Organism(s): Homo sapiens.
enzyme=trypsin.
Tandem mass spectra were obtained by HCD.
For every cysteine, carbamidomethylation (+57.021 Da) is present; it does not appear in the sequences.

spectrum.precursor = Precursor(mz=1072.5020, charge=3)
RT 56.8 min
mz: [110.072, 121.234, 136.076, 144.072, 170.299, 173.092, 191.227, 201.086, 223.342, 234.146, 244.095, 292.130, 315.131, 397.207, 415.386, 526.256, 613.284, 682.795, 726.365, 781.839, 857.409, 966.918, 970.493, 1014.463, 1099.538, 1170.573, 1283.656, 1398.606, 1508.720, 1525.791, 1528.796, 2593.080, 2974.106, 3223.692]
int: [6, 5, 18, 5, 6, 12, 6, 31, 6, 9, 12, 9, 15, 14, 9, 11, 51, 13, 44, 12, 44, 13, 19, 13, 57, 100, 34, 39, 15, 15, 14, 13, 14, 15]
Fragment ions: 1170.57 [y10] | 1099.54 [y9] | 613.28 [y5] | 726.37 [y6] | 857.41 [y7] | 1398.61 [b13] | 1283.66 [y11] | 201.09 [b2] | 970.49 [y8] | 136.08 [imm(Y)] | 1508.72 [y13-NH3] | 315.13 [b3] | 397.21 [y3] | 1014.46 [b18-NH3^2+] | 173.09 [a2] | 244.10 [EN internal] | 526.26 [y4] | 292.13 [YQ internal] | 234.15 [y2] | 110.07 [imm(H)]
Sequence: AENETGNMAIHMVYQNQIAELMLSEYSK at M+1
Assignment confidence: 0.75
Next best: AENETGNMAIHMVYQN(deam)QIAELMLSEYSK - 0.05